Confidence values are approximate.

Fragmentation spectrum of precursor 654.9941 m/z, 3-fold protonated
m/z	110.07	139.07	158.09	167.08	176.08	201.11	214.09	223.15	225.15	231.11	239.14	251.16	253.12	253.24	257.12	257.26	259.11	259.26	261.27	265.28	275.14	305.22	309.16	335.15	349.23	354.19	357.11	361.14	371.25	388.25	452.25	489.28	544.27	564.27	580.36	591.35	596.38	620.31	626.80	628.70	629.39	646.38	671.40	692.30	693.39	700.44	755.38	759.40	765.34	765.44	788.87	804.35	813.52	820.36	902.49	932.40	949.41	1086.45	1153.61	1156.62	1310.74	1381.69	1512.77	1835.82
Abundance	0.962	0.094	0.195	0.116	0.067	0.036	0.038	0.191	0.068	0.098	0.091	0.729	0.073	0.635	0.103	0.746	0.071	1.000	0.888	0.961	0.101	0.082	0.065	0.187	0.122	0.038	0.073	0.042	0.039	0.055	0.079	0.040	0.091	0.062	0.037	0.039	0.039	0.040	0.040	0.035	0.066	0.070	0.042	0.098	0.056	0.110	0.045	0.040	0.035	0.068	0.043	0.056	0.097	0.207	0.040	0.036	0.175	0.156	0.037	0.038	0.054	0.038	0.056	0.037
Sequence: [TMTpro]-M[Oxidation]LQALHEQEIDC[Carbamidomethyl]R
Confidence: near certain
Theoretical neutral mass: 1961.9624 Da | Precursor mass error: -1.0 ppm | Share of listed intensity explained: 24% | Bond coverage: 7 of 12 | Precursor neutral mass: 1961.960 Da | Order not fixed by the main ion series: L2-Q3, A4-L5, E9-D11, C12-R13
Fragment matches:
* 110.07 = imm. H
* 158.09 = y1-NH3
* 305.22 = cleaved tag
* 335.15 = y2
* 452.25 = b1
* 626.80 = y10-H2O++
* 629.39 = b3-CH4SO
* 692.30 = y5
* 693.39 = b3
* 813.52 = b5-CH4SO
* 820.36 = y6
* 949.41 = y7
* 1086.45 = y8

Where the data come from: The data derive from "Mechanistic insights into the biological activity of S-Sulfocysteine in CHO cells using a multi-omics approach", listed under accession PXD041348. Species: Cricetulus griseus. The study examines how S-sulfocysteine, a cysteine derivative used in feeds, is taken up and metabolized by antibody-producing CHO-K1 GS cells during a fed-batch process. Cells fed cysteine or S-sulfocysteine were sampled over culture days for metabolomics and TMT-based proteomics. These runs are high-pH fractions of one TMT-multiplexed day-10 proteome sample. The sample: run type: fraction series; strain: CHO-K1 GS; material: cells; extract: tryptic peptides, high pH reversed-phase fraction; fraction: fraction 2. Cleaved with trypsin. Source instrument: timsTOF Pro.